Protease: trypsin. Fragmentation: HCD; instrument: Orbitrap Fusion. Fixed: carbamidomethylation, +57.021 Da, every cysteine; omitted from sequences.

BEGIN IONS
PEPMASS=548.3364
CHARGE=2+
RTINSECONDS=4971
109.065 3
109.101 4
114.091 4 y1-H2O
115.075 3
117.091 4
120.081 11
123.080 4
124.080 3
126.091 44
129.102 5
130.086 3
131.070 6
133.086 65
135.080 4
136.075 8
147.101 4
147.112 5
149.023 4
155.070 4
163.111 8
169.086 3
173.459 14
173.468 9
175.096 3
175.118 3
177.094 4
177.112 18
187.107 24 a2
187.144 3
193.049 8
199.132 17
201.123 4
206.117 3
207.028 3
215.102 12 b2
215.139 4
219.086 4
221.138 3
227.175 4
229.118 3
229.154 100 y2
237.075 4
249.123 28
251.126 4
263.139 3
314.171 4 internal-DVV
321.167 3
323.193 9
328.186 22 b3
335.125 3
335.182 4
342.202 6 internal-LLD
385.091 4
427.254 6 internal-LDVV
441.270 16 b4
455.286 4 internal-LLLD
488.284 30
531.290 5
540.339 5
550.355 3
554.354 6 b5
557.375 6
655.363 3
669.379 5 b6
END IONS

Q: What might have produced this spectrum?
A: DVLLLDVVPL - 99%

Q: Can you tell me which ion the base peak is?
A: The ion at m/z 229.154 is y2, corresponding to the last 2 residues (PL), charge 1+.

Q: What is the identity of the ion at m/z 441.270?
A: The peak at m/z 441.270 is the ion b4, which here means the first 4 residues (DVLL), charge 1+.

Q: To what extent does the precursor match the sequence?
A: Taking 548.3366 as the calculated m/z, the error equals -0.4 ppm.

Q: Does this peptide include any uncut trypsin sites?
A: None were missed.